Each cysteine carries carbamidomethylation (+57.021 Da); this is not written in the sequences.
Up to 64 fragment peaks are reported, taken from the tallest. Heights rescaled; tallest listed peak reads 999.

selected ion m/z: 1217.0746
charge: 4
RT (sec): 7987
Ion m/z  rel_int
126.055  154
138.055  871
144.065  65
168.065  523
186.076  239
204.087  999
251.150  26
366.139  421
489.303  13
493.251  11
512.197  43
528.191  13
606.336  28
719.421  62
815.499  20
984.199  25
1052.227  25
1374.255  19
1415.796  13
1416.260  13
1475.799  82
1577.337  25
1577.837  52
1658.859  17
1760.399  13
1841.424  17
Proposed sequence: LHNQLLPNTTTVEKDIDQVVTAGLK plus an N-glycan near 2118 Da; its composition is open
Probability correct: 0.90
Other contenders: none
Ion assignments:
- y5, 489.30
- y8, 815.50
- b2, 251.15
- b4, 493.25
- b5, 606.34
- b6, 719.42
- HexNAc fragment oxonium, 138.06
- HexNAc fragment oxonium, 144.07
- HexNAc-2H2O oxonium, 168.07
- HexNAc-H2O oxonium, 186.08
- HexNAc oxonium, 204.09
- HexHexNAc oxonium, 366.14
- HexHexNAcFuc oxonium, 512.20
- Hex2HexNAc oxonium, 528.19
- Y1^3, 984.20
- Y0^2, 1374.26
- Y1^2, 1475.80
- Y2^2, 1577.34
- Y2^2 M+1, 1577.84

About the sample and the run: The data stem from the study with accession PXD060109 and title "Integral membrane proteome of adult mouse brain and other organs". The sample was taken from Mus musculus. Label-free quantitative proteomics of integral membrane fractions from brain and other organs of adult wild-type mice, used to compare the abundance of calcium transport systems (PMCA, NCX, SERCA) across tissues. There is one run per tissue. The digestion used trypsin.